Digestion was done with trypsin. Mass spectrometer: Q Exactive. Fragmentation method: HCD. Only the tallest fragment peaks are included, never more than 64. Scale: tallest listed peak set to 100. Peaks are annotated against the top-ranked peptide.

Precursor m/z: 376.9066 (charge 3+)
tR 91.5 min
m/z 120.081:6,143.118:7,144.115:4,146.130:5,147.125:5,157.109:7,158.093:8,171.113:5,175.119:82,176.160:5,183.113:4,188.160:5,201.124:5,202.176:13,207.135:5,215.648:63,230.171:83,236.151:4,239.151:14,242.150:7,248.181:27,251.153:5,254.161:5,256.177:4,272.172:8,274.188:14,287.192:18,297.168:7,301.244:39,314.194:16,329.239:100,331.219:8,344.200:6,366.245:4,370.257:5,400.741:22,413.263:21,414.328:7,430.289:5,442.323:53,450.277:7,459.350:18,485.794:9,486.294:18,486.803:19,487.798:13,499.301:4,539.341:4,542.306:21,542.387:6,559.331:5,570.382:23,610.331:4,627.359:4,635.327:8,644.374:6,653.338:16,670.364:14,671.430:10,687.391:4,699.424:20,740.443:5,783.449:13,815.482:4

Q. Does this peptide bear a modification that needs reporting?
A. Yes. Mods: a TMT 6/10/11-plex tag on the N-terminus.

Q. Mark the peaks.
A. 157.109 y1-H2O, 158.093 y1-NH3, 175.119 y1, 207.135 y3-NH3++, 215.648 y3++, 230.171 intact tag, 242.150 LQ internal, 256.177 VR internal, 301.244 a1, 314.194 y2-NH3, 329.239 b1, 331.219 y2, 344.200 y5++, 400.741 y6++, 413.263 y3-NH3, 414.328 a2, 430.289 y3, 442.323 b2, 542.306 y4-NH3, 542.387 a3, 559.331 y4, 570.382 b3, 670.364 y5-NH3, 671.430 a4, 687.391 y5, 699.424 b4, 783.449 y6-NH3

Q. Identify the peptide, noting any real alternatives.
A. (+229.16)-VLQEVRR
Chance of being right: 0.99

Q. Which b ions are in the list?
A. b1, b2, b3 and b4.

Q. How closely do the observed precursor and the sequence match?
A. Expected m/z 376.9065; deviation +0.2 ppm.